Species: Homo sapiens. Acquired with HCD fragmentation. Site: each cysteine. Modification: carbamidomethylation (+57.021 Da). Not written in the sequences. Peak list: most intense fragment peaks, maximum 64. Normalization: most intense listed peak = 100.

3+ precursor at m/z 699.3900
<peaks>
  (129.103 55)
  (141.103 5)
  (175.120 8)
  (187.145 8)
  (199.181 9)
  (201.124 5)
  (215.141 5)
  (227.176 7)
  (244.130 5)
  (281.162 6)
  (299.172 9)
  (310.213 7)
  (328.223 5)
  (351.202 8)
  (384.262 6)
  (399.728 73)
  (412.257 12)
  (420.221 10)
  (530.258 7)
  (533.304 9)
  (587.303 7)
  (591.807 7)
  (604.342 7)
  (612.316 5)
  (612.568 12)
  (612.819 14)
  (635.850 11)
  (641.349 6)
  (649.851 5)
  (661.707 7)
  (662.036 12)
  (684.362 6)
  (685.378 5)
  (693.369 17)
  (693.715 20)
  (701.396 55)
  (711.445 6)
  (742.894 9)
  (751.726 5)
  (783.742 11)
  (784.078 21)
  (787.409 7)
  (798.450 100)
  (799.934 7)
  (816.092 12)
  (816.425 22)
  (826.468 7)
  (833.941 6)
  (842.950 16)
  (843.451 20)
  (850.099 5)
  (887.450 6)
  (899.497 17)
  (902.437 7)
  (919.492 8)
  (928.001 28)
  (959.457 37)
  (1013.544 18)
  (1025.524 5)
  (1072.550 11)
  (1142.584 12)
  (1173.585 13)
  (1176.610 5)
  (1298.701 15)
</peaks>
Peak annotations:
m/z 175.120: y1 +R
m/z 420.221: y4 +SGT
m/z 533.304: y5 +L
m/z 604.342: y6 +A
m/z 701.396: y7 +P
m/z 351.202: y7^2
m/z 798.450: y8 +P
m/z 399.728: y8^2
m/z 899.497: y9 +T
m/z 1013.544: y10 +N
m/z 1142.584: y11 +E
m/z 742.894: y14^2 +VDK
m/z 842.950: y16^2 +SL
m/z 928.001: y18^2 +GL
m/z 661.707: y19^3 +K
m/z 833.941: y16-H2O^2
m/z 919.492: y18-NH3^2
m/z 141.103: b3-H2O^2
m/z 693.715: p-NH3^3
m/z 201.124: internal LS
m/z 244.130: internal DK
m/z 662.036: y19^3 M+1
m/z 843.451: y16^2 M+1
Call: LKGLSLVDKENTPPALSGTR
Match confidence: very likely, 90%
Competing matches: none in contention
Precursor mass error: -7.4 ppm
Matched intensity: 51%
Bond coverage: 13 of 19
From protein: Ribonucleoside-diphosphate reductase subunit M2 (RRM2, P31350)
Location: 22-41
Species: Homo sapiens
Observed mass: 2095.148 Da
Order not fixed by the main ion series: G3-L4, S5-L6, V7-K9, S17-T19